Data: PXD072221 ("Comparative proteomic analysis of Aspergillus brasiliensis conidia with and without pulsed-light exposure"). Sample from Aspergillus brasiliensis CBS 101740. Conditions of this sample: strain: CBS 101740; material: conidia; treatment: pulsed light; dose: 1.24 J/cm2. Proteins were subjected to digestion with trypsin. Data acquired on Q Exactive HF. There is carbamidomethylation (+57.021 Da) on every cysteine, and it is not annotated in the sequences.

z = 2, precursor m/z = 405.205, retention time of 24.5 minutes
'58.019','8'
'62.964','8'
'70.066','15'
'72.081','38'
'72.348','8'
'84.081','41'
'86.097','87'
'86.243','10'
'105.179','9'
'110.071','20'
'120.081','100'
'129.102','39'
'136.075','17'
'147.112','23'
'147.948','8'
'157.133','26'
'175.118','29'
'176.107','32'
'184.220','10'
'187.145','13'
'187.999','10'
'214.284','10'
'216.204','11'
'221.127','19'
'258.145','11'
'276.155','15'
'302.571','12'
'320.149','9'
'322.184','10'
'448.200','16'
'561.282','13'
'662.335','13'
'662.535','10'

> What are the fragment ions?
147.112 y1 | 276.155 y2 | 448.200 y4 | 561.282 y5 | 662.335 y6 | 129.102 y1-H2O | 258.145 y2-H2O | 221.127 a2 | 84.081 imm. K-NH3 | 86.097 imm. L/I | 120.081 imm. F

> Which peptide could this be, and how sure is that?
FTIGDEK
P(correct): 99%

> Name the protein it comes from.
hydroxyacylglutathione hydrolase (ASPBRDRAFT_202333, A0A1L9V054), residues 610 to 616.

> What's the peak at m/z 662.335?
The peak at m/z 662.335 is y6: the last 6 residues (TIGDEK), charge 1+.

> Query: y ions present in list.
y1, y2, y4, y5 and y6.

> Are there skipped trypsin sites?
Count: 0.